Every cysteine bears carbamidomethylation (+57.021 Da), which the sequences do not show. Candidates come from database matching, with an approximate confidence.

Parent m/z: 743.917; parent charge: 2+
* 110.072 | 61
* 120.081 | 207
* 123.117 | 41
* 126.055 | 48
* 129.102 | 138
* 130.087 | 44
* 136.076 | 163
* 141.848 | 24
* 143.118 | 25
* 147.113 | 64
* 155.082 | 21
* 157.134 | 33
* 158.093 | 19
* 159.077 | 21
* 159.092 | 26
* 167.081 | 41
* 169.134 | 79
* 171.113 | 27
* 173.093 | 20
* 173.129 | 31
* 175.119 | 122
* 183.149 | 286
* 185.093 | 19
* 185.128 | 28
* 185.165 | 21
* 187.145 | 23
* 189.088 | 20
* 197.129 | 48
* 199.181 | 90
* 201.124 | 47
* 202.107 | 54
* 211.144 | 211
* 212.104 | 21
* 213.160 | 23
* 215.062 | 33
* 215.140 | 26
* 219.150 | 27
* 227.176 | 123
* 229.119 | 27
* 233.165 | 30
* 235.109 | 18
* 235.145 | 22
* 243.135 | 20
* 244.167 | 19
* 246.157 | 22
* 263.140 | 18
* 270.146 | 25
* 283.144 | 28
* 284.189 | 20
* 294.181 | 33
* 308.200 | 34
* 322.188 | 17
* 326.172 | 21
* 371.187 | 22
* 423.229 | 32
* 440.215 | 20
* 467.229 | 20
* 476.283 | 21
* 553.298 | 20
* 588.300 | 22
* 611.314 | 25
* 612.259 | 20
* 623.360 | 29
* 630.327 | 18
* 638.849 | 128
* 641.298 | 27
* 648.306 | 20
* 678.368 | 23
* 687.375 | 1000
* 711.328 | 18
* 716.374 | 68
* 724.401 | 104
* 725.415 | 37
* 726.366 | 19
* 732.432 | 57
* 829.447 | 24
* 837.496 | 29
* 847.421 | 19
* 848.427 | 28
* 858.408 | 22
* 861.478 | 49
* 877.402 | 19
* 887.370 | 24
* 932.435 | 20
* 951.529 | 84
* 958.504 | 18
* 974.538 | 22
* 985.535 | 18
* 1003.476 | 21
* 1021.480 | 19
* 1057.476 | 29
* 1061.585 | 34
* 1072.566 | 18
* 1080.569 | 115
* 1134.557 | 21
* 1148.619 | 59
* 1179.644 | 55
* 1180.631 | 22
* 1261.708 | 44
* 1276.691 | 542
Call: LPPVENITFTSIR
How sure: 99%
Alternatives: -
Modifications: none | Calculated mass: 1485.8191 Da | Backbone bonds with an ion: 8 of 12 | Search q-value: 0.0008 | From protein: K Homology domain-containing protein (Esi_0037_0044, D8LLL1) | Position in protein: 544-556 | Organism: Ectocarpus siliculosus | Precursor neutral mass: 1485.819 Da | Termini: one end was not made by the enzyme | Stretches of unproven order: N6-I7, T8-F9, T10-I12
Peak labels:
m/z 687.375: y(12)^2+
m/z 1276.691: y(11)
m/z 183.149: a(2)
m/z 211.144: b(2)
m/z 120.081: imm. F
m/z 638.849: y(11)^2+
m/z 175.119: y(1)
m/z 1080.569: y(9)
m/z 724.401: y(6)
m/z 951.529: y(8)
m/z 169.134: PV-CO internal
m/z 1179.644: y(10)
m/z 197.129: PV internal
m/z 201.124: SI internal
m/z 308.200: b(3)
m/z 294.181: PPV internal
m/z 173.129: SI-CO internal
m/z 229.119: VE internal
m/z 215.140: IT internal
m/z 678.368: y(12)-H2O^2+
m/z 187.145: IT-CO internal
m/z 476.283: y(4)
m/z 326.172: PVE internal
m/z 553.298: PVENI internal
m/z 189.088: TS internal
m/z 440.215: PVEN internal
m/z 158.093: y(1)-NH3

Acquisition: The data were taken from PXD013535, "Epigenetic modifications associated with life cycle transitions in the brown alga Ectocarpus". The specimen is from Ectocarpus siliculosus. Digestion was done with trypsin. MS/MS on Q Exactive HF-X, fragmentation by HCD.